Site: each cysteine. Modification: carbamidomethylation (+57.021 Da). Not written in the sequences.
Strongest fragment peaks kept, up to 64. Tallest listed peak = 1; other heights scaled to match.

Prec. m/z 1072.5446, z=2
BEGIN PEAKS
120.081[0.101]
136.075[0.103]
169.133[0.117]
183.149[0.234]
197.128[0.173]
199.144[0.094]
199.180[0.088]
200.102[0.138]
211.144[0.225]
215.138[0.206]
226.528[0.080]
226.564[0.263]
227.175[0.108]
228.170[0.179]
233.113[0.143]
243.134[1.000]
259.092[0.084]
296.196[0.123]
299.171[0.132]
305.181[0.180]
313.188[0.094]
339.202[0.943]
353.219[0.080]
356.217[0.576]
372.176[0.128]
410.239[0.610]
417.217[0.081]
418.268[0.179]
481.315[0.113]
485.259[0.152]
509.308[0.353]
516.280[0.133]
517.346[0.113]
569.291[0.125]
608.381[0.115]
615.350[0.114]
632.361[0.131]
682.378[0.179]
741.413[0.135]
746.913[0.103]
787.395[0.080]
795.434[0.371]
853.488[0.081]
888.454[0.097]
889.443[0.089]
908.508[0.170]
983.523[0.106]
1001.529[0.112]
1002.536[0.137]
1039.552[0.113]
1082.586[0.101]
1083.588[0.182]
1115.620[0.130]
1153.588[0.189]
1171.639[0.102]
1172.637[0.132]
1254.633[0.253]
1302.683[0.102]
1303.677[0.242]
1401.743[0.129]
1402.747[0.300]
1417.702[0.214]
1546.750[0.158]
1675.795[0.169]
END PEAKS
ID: IELLEEYTNMIYDVLGTK
Reliability: 99%
Runners-up: none close
Modified residues: none | Chemical formula: C97H154N20O32S | Precursor mass error: -0.6 ppm | Matched intensity: 36% | Observed mass: 2143.075 Da
Peak labels: 243.134: b2 | 356.217: b3 | 795.434: y7 | 1254.633: y11 | 1417.702: y12 | 215.138: a2 | 1153.588: y10 | 305.181: y3 | 418.268: y4 | 908.508: y8 | 1675.795: y14 | 1546.750: y13 | 485.259: int(ELLE) | 632.361: y6 | 372.176: int(LEE) | 1039.552: y9 | 136.075: immonium Y

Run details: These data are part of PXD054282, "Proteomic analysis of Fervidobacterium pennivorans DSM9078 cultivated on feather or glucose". The sample analysed here came from Fervidobacterium pennivorans DSM 9078. Recorded for this sample: strain: DSM 9078; genome: CP003260. enzyme=trypsin. For these measurements the instrument was Orbitrap Exploris 480.